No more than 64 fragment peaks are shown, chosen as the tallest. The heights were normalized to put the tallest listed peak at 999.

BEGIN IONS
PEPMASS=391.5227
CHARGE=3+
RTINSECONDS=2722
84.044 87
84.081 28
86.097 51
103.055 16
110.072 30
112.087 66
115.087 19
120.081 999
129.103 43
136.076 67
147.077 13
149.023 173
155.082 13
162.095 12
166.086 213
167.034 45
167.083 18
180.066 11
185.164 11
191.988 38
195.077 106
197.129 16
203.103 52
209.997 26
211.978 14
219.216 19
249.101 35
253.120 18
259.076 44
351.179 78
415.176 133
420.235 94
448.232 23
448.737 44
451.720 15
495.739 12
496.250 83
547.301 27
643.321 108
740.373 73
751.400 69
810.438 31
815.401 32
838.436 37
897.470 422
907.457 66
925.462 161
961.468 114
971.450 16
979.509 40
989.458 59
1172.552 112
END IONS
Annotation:
166.086,y1+
253.120,y2+
496.250,y4+
643.321,y5+
740.373,y6+
448.737,y7++
979.509,y8-CH4SO+
259.076,b2-H2O+
415.176,b3-H2O+
815.401,b6-H2O+
451.720,b7-H2O++
989.458,b8-H2O+
1172.552,precursor+
84.044,E-H2O immonium
112.087,R-NH3 immonium
120.081,F immonium
Putative peptide: EM[+15.9949]RPFRSSF 0.99
Formula: C51H77N15O15S | Monoisotopic mass: 1171.5444 Da | Error: +1.6 ppm | Matched intensity: 52% | Taxon: Homo sapiens | Residues the ladder does not order: E1-M2, R6-S7

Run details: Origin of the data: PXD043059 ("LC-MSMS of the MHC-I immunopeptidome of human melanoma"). The origin of the sample is Homo sapiens. Sample conditions: extract: MHC class I immunoprecipitated peptides. The peptides went into the measurement without being digested by a protease. Data acquired on orbitrap.